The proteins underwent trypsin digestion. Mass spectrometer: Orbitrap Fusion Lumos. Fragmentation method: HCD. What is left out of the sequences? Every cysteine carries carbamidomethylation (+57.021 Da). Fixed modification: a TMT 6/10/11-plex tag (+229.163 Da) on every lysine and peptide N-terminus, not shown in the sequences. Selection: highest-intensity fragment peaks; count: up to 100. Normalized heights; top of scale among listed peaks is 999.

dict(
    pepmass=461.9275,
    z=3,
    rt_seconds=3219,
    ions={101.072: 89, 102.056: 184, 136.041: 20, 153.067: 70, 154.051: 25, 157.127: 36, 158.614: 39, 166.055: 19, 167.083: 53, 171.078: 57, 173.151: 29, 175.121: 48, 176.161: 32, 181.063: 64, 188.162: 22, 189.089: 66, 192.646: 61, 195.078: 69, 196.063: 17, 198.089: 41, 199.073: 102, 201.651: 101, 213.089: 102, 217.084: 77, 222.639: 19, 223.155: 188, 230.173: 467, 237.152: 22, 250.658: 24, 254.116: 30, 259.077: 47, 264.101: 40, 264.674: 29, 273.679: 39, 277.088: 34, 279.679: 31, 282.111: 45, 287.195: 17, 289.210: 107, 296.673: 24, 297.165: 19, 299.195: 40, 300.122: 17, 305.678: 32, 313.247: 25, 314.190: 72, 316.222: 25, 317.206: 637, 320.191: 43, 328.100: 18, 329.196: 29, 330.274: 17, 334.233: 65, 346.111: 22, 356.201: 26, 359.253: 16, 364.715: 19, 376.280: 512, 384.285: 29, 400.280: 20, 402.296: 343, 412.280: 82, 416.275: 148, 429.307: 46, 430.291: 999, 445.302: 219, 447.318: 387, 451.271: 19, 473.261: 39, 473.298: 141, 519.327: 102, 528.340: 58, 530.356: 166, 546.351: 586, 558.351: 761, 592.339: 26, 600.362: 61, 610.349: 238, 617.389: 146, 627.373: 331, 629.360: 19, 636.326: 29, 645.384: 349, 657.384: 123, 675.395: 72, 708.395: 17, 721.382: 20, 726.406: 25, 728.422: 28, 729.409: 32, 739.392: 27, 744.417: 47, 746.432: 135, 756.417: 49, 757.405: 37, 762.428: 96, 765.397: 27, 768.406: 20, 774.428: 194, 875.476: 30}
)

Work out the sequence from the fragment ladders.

With m/z 461.9275 and charge 3+, the precursor has a neutral mass of 1382.761 Da.

y series, read from the C-terminus, starting from water plus a proton (19.018):
y1 376.280: +357.262 = K(+229.16)
y3 610.349: +234.069 = a gap consistent with M(+15.99) + S
y4 739.392: +129.043 = E
Last y ion to MH+: 644.38 = a stretch of undetermined residues

b series, read from the N-terminus, beginning at a proton (1.007):
b1 317.206: +316.199 = S with the terminal +229.16
b2 430.291: +113.085 = L/I
b3 558.351: +128.060 = Q
b4 645.384: +87.033 = S
b5 774.428: +129.044 = E
Subtracting water and the last b ion from MH+: 591.33 = a stretch of undetermined residues

Putting the steps together: SLQSE{234.069}K. This is not a full sequence. L is written for L/I.

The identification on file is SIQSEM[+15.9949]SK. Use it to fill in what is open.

234.069 Da is M[+15.9949]S, whose residues add up to 234.067.
Peptide mass: 1382.748 Da (calculated).

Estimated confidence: firm, 99%
What each peak is: b2 = 430.291 | b3 = 558.351 | b1 = 317.206 | y3-CH4SO = 546.351 | y1 = 376.280 | tag ion = 230.173 | b4 = 645.384 | a2 = 402.296 | b4-H2O = 627.373 | y3 = 610.349 | y2-H2O = 445.302 | b5 = 774.428 | y2-H2O 2+ = 223.155 | immonium E = 102.056 | a3 = 530.356 | a4 = 617.389 | a5 = 746.432 | a1 = 289.210 | int SE-H2O = 199.073 | y5-CH4SO = 762.428 | immonium Q = 101.072 | b2-H2O = 412.280 | int SE = 217.084 | y4-CH4SO = 675.395 | int SE-CO = 189.089 | b5-H2O = 756.417 | int EM[+15.9949]-H2O = 259.077 | y3-CH4SO 2+ = 273.679 | b5-NH3 = 757.405 | int EM[+15.9949] = 277.088 | y3 2+ = 305.678 | y4 = 739.392 | y3-H2O = 592.339 | y3-H2O 2+ = 296.673 | y4-H2O = 721.382 | y3-NH3 2+ = 297.165 | y1-NH3 = 359.253